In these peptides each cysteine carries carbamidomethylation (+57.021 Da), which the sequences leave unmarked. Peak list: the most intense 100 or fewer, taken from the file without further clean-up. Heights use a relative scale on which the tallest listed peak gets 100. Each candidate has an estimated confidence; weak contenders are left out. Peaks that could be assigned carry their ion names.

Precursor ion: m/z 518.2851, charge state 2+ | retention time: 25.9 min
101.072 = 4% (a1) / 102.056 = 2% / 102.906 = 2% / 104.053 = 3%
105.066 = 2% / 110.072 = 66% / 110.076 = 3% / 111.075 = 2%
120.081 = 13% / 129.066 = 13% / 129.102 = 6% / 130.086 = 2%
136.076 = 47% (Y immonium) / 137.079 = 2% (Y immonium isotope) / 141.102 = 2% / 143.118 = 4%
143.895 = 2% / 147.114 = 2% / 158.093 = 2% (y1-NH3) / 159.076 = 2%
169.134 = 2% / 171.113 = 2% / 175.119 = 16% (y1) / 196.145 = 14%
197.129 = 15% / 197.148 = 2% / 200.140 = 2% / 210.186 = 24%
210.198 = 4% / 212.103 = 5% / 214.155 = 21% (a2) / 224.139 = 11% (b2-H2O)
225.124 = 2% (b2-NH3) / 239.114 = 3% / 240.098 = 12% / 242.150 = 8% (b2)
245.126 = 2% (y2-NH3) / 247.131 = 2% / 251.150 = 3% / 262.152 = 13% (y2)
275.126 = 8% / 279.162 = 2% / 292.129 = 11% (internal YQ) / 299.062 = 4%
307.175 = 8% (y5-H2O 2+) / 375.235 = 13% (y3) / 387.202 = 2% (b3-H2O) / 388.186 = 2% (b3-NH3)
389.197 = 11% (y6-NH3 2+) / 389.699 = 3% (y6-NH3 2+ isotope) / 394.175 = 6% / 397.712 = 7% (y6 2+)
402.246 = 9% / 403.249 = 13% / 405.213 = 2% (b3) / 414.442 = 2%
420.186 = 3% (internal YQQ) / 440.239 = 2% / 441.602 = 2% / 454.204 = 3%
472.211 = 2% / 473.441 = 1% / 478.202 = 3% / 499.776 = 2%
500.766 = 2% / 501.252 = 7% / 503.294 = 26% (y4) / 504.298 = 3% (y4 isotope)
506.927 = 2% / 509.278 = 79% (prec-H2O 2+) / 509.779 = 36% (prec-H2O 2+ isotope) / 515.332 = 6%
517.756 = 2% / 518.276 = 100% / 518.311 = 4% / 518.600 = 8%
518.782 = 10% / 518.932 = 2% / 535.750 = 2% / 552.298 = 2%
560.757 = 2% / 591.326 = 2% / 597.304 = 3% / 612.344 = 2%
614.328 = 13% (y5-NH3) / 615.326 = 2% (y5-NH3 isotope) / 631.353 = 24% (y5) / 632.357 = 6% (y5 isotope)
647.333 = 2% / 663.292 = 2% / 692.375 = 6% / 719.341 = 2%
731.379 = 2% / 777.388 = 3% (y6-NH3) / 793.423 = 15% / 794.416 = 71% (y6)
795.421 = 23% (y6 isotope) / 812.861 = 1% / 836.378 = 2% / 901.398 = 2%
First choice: QIYQQLSR
Est. probability: 99%
Mods: none | Elemental formula: C45H74N14O14 | Calculated monoisotopic mass: 1034.5509 Da | Precursor mass error: +4.6 ppm | Matched intensity: 51%

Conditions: The sample analysed here came from Homo sapiens. Sample details: strain: U2OS; material: cells; method: Q Exactive HF; fraction: F4. The peptides come from proteins digested with trypsin. Tandem mass spectra were obtained by HCD.